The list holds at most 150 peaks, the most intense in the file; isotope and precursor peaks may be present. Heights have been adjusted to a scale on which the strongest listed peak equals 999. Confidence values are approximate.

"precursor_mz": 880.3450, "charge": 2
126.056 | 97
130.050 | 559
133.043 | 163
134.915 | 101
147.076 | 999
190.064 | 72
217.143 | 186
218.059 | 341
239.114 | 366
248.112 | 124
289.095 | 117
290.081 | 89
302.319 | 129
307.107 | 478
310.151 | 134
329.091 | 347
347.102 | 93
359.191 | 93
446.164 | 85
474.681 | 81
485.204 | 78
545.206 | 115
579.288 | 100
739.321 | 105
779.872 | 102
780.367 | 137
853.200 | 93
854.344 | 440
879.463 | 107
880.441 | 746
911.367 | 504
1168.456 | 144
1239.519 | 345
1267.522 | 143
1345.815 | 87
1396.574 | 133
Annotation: 147.08 y1 +Q, 307.11 y2 +C(cam), 239.11 b2 +HT, 310.15 b3 +A, 579.29 b6 +PTA, 739.32 b7 +C(cam), 854.34 b8 +D, 911.37 b9 +G, 1168.46 b11 +PC(cam), 1267.52 b12 +V, 1396.57 b13 +E, 130.05 y1-NH3, 289.10 y2-H2O, 290.08 y2-NH3, 347.10 y3-NH3, 1239.52 a12, 190.06 int GC(cam)-CO, 218.06 int GC(cam), 545.21 int PTAC(cam)D, 133.04 C(cam) immonium
Proposed sequence: HTAPTAC(cam)DGPC(cam)VEGC(cam)Q (secure)
Mods: carbamidomethylation on C7, carbamidomethylation on C11 and carbamidomethylation on C15
Error: -0.3 ppm
Bond coverage: 11 of 15
Protein match: Mucin-2 (Fcgbpl1, E9PVG8)
Taxon: Mus musculus

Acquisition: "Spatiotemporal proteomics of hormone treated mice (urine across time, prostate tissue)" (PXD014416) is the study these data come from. Sample organism: Mus musculus. Enzyme used for proteolysis: trypsin. The instrument in this experiment was Q Exactive; ions were fragmented by HCD.